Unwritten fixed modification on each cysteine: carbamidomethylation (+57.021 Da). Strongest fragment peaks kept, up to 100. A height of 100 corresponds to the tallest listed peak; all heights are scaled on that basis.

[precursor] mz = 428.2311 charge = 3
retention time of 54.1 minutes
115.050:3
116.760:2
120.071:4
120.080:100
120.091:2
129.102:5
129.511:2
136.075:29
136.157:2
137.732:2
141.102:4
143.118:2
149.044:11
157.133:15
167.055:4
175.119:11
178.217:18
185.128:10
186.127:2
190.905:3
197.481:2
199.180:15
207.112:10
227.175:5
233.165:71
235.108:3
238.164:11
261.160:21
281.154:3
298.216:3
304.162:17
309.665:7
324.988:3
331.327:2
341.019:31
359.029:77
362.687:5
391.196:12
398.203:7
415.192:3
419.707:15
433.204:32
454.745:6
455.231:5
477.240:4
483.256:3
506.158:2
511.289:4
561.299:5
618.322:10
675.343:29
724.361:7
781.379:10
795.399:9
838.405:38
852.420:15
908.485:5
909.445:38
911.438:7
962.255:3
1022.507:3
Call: FLLAYK[GG]EER
Estimated confidence: near certain, 99%
Alternatives: none found
Modified residues: a diglycine remnant of ubiquitin on K6
Chemical formula: C59H91N15O17
Monoisotopic mass: 1281.6717 Da
Error: -0.2 ppm
Share of listed intensity explained: 59%
Bond coverage: 7 of 8
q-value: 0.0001
Neutral mass: 1281.671 Da
Peaks accounted for: Imm-F = 120.080 | Imm-Y = 136.075 | int LA-CO = 157.133 | y1 = 175.119 | int LA = 185.128 | int LL-CO = 199.180 | int AY-CO = 207.112 | int LL = 227.175 | a2 = 233.165 | int AY = 235.108 | b2 = 261.160 | y2 = 304.162 | y3-H2O = 415.192 | y5 2+ = 419.707 | y3 = 433.204 | y6 2+ = 455.231 | y4 = 675.343 | y5 = 838.405 | y6 = 909.445

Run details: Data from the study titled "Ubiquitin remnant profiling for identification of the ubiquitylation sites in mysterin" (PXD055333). The specimen is from Homo sapiens. Experimental condition: strain: HEK293T; material: cells; genotype: mysterin RING finger mutant (H4014N) overexpression; extract: K-ε-GG ubiquitin remnant peptide enrichment. The digestion used trypsin. The spectra come from Orbitrap Fusion Lumos, and fragmentation was by HCD.